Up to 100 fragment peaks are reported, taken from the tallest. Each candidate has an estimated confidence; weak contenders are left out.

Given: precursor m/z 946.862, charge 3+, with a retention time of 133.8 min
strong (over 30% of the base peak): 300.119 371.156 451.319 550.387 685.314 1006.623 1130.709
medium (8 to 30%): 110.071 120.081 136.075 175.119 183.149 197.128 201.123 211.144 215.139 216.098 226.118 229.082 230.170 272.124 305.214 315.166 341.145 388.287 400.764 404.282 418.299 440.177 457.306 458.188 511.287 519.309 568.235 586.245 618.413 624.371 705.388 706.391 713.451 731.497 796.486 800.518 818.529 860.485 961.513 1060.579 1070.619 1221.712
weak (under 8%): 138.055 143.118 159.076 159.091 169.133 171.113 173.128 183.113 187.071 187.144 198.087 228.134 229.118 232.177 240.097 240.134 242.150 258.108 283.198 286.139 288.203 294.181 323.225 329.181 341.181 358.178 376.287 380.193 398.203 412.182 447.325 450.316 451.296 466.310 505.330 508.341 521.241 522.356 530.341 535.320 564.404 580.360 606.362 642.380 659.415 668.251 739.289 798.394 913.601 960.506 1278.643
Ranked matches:
1. [TMTpro]-TVLLSLQALLAAAEPDDPQDAVVAN	weak, 60%
2. something else	weak, 40%
Measured neutral mass: 2837.564 Da
What each peak is:
y(2)-NH3: 187.071
y(3)-NH3: 286.139
intact tag: 305.214
b(2): 505.330
b(3): 618.413
b(4): 731.497
b(5)-H2O: 800.518
b(5): 818.529
b(6)-H2O: 913.601
b(8): 1130.709

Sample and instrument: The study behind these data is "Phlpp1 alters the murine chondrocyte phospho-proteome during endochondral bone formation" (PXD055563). This one is from Mus musculus. Experimental condition: material: chondrocytes; extract: total protein (unenriched); fraction: 08. Digestion of the proteins employed trypsin. Spectra were acquired on Orbitrap Fusion Lumos.